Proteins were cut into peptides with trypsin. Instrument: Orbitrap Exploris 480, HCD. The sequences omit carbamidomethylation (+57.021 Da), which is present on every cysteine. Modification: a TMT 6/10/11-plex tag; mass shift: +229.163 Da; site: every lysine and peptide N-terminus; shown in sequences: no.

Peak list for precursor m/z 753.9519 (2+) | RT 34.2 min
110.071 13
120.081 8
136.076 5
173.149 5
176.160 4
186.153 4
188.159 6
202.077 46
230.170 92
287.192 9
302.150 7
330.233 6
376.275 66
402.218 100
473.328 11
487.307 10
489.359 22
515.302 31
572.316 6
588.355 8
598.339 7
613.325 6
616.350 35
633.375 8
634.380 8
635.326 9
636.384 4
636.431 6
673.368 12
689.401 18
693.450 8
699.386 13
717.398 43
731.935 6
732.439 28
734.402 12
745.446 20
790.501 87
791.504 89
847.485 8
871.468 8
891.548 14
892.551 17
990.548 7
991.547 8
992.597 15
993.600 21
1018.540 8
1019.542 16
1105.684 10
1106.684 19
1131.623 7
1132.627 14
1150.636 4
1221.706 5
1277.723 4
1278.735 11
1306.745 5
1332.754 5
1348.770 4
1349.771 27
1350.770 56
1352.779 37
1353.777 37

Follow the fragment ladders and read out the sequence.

Taking the precursor at m/z 753.9519 with its charge of 2+, we get a neutral mass of 1505.889 Da.

y ladder, read from the C-terminal end, beginning with water plus a proton (19.018):
y1 376.275: +357.257 = K(+229.16)
y2 489.359: +113.084 = L/I
y3 636.431: +147.072 = F
y4 693.450: +57.019 = G
y5 790.501: +97.051 = P
y6 891.548: +101.047 = T
y7 992.597: +101.049 = T
y8 1105.684: +113.087 = L/I
Mass difference, last y ion to MH+: 401.21 = a gap that could be D + G, after taking off the terminal +229.16

From the N-terminus, the b series, with one proton (1.007) as its origin:
b1 287.192: +286.185 = G with the terminal +229.16
b2 402.218: +115.026 = D
b3 515.302: +113.084 = L/I
b4 616.350: +101.048 = T
b5 717.398: +101.048 = T
b7 871.468: +154.070 = a gap that could be G + P
b8 1018.540: +147.072 = F
b9 1131.623: +113.083 = L/I
Taking water and the last b ion from MH+ leaves 357.26 = K(+229.16)

Assigned peptide GDITTPGFLK, theoretical mass 1505.886 Da. The masses do not tell L from I, so that choice is not read from the ladders.

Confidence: 99%
Ion assignments:
| m/z | ion |
|---|---|
| 376.275 | y1 |
| 489.359 | y2 |
| 636.431 | y3 |
| 693.450 | y4 |
| 790.501 | y5 |
| 891.548 | y6 |
| 992.597 | y7 |
| 1105.684 | y8 |
| 287.192 | b1 |
| 402.218 | b2 |
| 515.302 | b3 |
| 616.350 | b4 |
| 717.398 | b5 |
| 871.468 | b7 |
| 1018.540 | b8 |
| 1131.623 | b9 |
| 598.339 | b4-H2O |
| 699.386 | b5-H2O |
| 487.307 | a3 |
| 588.355 | a4 |
| 689.401 | a5 |
| 990.548 | a8 |
| 302.150 | int. PGF |
| 120.081 | immonium F |
| 230.170 | intact tag |
| 791.504 | y5 M+1 |
| 991.547 | a8 M+1 |